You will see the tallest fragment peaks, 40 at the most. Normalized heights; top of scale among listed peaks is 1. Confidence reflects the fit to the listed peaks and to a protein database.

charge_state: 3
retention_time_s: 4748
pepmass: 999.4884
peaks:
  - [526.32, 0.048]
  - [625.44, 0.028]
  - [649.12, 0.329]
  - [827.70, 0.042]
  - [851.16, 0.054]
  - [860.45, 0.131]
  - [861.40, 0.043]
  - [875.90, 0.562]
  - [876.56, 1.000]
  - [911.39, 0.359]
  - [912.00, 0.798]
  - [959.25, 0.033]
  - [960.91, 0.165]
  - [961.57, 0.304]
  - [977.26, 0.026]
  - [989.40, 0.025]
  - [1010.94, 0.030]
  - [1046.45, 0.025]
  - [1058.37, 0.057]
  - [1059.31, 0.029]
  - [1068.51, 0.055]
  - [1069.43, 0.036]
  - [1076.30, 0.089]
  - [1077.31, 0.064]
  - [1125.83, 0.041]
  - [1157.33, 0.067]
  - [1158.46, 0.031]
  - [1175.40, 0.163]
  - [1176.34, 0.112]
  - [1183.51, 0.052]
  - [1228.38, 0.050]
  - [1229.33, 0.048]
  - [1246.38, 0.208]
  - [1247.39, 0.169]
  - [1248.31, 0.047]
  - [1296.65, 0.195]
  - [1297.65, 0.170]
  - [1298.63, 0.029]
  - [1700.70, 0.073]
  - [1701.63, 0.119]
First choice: EDEEEDDDVVAPK(tmt)PPIEPEEEK(tmt) (confidence 0.99)
Modified residues: a TMT 6/10/11-plex tag on K13 and a TMT 6/10/11-plex tag on K22; Chemical formula: C123[13C]8H204N26[15N]2O51; Calculated monoisotopic mass: 2995.4439 Da; Precursor error: -0.2 ppm; Bonds covered: 9 of 21; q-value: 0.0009; Taxon: Homo sapiens
Ion assignments: y9^2 649.12; y10^2 827.70; y5 860.45; y5 13C 861.40; y11^2 875.90; y12^2 912.00; b8-18 959.25; y13^2 960.91; b8 977.26; y6 989.40; b9-18 1058.37; b9-18 13C 1059.31; b9 1076.30; b9 13C 1077.31; y16^2 1125.83; b10-18 1157.33; b10-18 13C 1158.46; b10 1175.40; b10 13C 1176.34; b11-18 1228.38; b11-18 13C 1229.33; b11 1246.38; b11 13C 1247.39; y9 1296.65; y9 13C 1297.65; b13 1700.70

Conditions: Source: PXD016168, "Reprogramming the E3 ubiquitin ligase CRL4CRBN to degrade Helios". The sample comes from Homo sapiens. The sample: run type: fraction series; strain: Jurkat; material: cells; health: T-cell acute lymphoblastic leukemia cell line; time: 4 hours; tmt channels: vehicle (DMSO) x3, ALV1 1 µM, ALV2 1 µM; fraction: 1. Digestion protease: trypsin. Tandem mass spectra were obtained on Orbitrap Fusion Lumos by means of CID fragmentation. Expect fragment mass errors of up to 0.5 m/z.